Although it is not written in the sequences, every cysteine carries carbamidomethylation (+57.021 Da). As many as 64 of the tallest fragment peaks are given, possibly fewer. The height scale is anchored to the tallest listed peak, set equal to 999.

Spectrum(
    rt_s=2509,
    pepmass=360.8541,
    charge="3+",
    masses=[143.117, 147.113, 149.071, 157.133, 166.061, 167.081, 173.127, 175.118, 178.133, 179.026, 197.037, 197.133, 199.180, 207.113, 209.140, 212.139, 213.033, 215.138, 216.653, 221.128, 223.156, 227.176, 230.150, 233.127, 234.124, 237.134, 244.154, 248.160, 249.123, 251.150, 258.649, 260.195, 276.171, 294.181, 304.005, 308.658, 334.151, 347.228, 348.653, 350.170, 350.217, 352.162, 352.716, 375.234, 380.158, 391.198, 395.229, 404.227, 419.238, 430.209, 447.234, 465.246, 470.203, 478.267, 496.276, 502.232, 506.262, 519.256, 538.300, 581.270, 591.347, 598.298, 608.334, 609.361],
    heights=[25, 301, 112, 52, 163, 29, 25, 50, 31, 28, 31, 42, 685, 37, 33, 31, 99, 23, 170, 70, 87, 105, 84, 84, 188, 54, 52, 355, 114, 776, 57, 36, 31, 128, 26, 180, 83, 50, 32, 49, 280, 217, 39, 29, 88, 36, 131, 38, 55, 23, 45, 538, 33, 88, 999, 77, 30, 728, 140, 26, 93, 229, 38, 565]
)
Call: LHVDPE[Dehydrated]NFK - fairly high, 90%
Modified residues: dehydration on E6
Chemical formula: C50H73N13O14
Theoretical neutral mass: 1079.5400 Da
Precursor mass error: +0.4 ppm
Explained intensity: 41%
From protein: Hemoglobin subunit beta (HBB, P02070)
Residues the ladder does not order: L1-H2, E6-N7
Peak identities: y1 147.11, a2 223.16, b4²⁺ 233.13, b2 251.15, y2-H2O 276.17, y2 294.18, y5²⁺ 308.66, b3 350.22, internal-HVD 352.16, y3-NH3 391.20, b4-H2O 447.23, b4 465.25, internal-PE[Dehydrated]NF 470.20, y4-NH3 502.23, y4 519.26, y5-H2O 598.30

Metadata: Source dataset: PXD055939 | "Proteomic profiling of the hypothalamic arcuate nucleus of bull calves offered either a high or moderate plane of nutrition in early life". Organism(s): Bos taurus. Sample conditions: material: hypothalamic arcuate nucleus. For digestion, trypsin was used. Instrument: Q Exactive HF; fragmentation: HCD.